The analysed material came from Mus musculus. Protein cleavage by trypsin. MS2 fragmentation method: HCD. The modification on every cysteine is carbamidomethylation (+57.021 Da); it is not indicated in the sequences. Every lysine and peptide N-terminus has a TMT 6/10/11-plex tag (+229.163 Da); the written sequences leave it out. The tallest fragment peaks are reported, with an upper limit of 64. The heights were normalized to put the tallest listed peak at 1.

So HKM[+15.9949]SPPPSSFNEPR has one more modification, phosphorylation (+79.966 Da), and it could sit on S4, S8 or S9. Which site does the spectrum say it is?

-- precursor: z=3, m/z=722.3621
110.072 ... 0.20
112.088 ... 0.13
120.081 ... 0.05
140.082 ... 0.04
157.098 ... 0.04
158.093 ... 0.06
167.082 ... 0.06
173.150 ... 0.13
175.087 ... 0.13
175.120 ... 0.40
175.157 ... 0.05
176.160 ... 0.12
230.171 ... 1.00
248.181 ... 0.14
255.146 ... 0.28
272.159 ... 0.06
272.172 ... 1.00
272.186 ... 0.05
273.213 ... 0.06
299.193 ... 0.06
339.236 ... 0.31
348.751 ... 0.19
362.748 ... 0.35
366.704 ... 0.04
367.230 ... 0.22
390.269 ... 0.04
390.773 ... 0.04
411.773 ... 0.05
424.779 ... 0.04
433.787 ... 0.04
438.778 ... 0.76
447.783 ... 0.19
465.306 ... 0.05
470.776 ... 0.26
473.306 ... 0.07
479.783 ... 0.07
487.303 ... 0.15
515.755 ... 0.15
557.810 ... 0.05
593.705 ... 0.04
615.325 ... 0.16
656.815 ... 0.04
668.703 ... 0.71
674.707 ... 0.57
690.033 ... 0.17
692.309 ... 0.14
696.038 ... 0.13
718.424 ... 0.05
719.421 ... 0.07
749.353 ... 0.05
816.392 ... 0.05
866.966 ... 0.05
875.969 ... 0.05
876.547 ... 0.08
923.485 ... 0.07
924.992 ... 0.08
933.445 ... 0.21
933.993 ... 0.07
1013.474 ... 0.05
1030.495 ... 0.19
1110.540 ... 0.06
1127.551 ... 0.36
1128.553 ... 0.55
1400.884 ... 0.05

The site is S4: HKM[+15.9949]S[+79.9663]PPPSSFNEPR. The fragment evidence, y8 at 933.445, y9 at 1030.495 and y10 at 1127.551, agrees with S4 but not with S8. The modification must be on S4, not on S9, to fit y8 at 933.445, y9 at 1030.495 and y10 at 1127.551.

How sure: confident
Identified fragments: 175.12 = y1, 272.17 = y2, 749.35 = y6, 933.45 = y8, 1030.50 = y9, 515.76 = y9^2+, 1127.55 = y10, 367.23 = b1, 362.75 = b2^2+, 158.09 = y1-NH3, 255.15 = y2-NH3, 1013.47 = y9-NH3, 470.78 = b4-H3PO4^2+, 339.24 = a1, 110.07 = H immonium, 112.09 = R-NH3 immonium, 120.08 = F immonium, 230.17 = cleaved tag